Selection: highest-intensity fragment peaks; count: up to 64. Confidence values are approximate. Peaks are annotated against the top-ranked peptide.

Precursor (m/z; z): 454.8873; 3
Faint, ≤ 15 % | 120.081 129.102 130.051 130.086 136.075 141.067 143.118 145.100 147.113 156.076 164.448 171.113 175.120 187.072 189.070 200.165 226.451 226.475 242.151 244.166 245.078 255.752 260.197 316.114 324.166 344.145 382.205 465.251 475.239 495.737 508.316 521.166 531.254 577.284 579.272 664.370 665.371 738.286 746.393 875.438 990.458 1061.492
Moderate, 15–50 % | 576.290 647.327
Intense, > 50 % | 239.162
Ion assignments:
m/z 175.12: y1 +R
m/z 475.24: y3 +YH
m/z 576.29: y4 +T
m/z 647.33: y5 +A
m/z 324.17: y5(2+)
m/z 746.39: y6 +V
m/z 875.44: y7 +E
m/z 990.46: y8 +D
m/z 495.74: y8(2+)
m/z 1061.49: y9 +A
m/z 531.25: y9(2+)
m/z 189.07: b2 +MG
m/z 242.15: internal GLA
m/z 316.11: internal ADE
m/z 344.15: internal DEV
m/z 136.08: imm. Y
Proposed peptide: MGLADEVATYHR 0.99
Formula: C58H91N17O19S
Theoretical neutral mass: 1361.6398 Da
Mass error: +0.2 ppm
Intensity explained: 38%
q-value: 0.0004
Neutral mass: 1361.640 Da
Order not fixed by the main ion series: M1-G2, Y10-H11

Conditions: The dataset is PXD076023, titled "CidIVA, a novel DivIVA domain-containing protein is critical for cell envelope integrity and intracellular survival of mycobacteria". Recorded for this sample: organism: Mycobacterium smegmatis; material: cell lysate immunoprecipitate; treatment: anti-FLAG pull-down; time: 12 h growth. The proteins were cleaved with trypsin. How were the spectra acquired? On orbitrap, using HCD.